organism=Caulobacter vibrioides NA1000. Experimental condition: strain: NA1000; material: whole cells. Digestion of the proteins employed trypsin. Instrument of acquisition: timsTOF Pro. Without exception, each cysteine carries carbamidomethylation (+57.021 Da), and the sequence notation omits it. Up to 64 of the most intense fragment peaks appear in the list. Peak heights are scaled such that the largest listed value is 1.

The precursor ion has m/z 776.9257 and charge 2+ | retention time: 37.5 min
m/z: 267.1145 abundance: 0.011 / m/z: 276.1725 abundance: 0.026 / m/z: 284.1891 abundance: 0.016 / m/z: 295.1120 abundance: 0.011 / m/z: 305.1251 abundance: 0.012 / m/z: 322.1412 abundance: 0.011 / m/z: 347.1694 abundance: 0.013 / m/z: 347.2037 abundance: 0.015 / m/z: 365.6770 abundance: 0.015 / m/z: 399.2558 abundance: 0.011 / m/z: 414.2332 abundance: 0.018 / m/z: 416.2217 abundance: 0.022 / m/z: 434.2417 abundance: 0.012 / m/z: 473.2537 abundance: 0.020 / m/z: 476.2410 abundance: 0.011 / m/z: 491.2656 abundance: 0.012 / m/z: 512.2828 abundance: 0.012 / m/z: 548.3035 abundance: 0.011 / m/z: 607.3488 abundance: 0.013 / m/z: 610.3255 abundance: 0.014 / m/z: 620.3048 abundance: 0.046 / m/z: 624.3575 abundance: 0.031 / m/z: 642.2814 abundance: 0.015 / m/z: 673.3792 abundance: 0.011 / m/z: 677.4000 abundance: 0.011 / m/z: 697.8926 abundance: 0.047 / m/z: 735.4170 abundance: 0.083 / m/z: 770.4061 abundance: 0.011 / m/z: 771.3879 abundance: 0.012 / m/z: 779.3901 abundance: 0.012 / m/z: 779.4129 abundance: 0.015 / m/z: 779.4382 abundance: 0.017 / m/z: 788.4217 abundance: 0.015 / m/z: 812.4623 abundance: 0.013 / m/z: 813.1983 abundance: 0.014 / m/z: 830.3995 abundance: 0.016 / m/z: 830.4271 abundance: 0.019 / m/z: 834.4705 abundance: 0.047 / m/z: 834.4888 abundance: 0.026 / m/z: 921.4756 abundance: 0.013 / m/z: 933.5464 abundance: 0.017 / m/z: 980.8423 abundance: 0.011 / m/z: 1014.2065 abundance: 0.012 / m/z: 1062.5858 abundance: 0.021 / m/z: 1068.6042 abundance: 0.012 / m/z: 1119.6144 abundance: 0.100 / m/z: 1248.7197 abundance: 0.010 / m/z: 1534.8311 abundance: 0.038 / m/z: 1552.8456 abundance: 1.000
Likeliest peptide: SAFKGEVVQLFATR (prob. 0.99)
Mods: none; Monoisotopic mass: 1551.8409 Da; Precursor error: -2.6 ppm; Protein: TonB-dependent receptor (CCNA_01830, A0A0H3CAE7); Location: 861-874; Order not shown by the fragments: S1-A2, L10-F11, A12-R14
Matched peaks:
m/z: 267.1145 abundance: 0.011 ann: none / m/z: 276.1725 abundance: 0.026 ann: none / m/z: 284.1891 abundance: 0.016 ann: none / m/z: 295.1120 abundance: 0.011 ann: none / m/z: 305.1251 abundance: 0.012 ann: none / m/z: 322.1412 abundance: 0.011 ann: none / m/z: 347.1694 abundance: 0.013 ann: none / m/z: 347.2037 abundance: 0.015 ann: y3+ / m/z: 365.6770 abundance: 0.015 ann: none / m/z: 399.2558 abundance: 0.011 ann: none / m/z: 414.2332 abundance: 0.018 ann: internal KGEV / m/z: 416.2217 abundance: 0.022 ann: b4-H2O+ / m/z: 434.2417 abundance: 0.012 ann: b4+ / m/z: 473.2537 abundance: 0.020 ann: b5-H2O+ / m/z: 476.2410 abundance: 0.011 ann: none / m/z: 491.2656 abundance: 0.012 ann: b5+ / m/z: 512.2828 abundance: 0.012 ann: none / m/z: 548.3035 abundance: 0.011 ann: none / m/z: 607.3488 abundance: 0.013 ann: y5+ / m/z: 610.3255 abundance: 0.014 ann: none / m/z: 620.3048 abundance: 0.046 ann: b6+ / m/z: 624.3575 abundance: 0.031 ann: y11++ / m/z: 642.2814 abundance: 0.015 ann: none / m/z: 673.3792 abundance: 0.011 ann: none / m/z: 677.4000 abundance: 0.011 ann: none / m/z: 697.8926 abundance: 0.047 ann: y12++ / m/z: 735.4170 abundance: 0.083 ann: y6+ / m/z: 770.4061 abundance: 0.011 ann: none / m/z: 771.3879 abundance: 0.012 ann: none / m/z: 779.3901 abundance: 0.012 ann: none / m/z: 779.4129 abundance: 0.015 ann: none / m/z: 779.4382 abundance: 0.017 ann: none / m/z: 788.4217 abundance: 0.015 ann: none / m/z: 812.4623 abundance: 0.013 ann: none / m/z: 813.1983 abundance: 0.014 ann: none / m/z: 830.3995 abundance: 0.016 ann: none / m/z: 830.4271 abundance: 0.019 ann: none / m/z: 834.4705 abundance: 0.047 ann: none / m/z: 834.4888 abundance: 0.026 ann: y7+ / m/z: 921.4756 abundance: 0.013 ann: none / m/z: 933.5464 abundance: 0.017 ann: y8+ / m/z: 980.8423 abundance: 0.011 ann: none / m/z: 1014.2065 abundance: 0.012 ann: none / m/z: 1062.5858 abundance: 0.021 ann: y9+ / m/z: 1068.6042 abundance: 0.012 ann: none / m/z: 1119.6144 abundance: 0.100 ann: y10+ / m/z: 1248.7197 abundance: 0.010 ann: none / m/z: 1534.8311 abundance: 0.038 ann: none / m/z: 1552.8456 abundance: 1.000 ann: prec+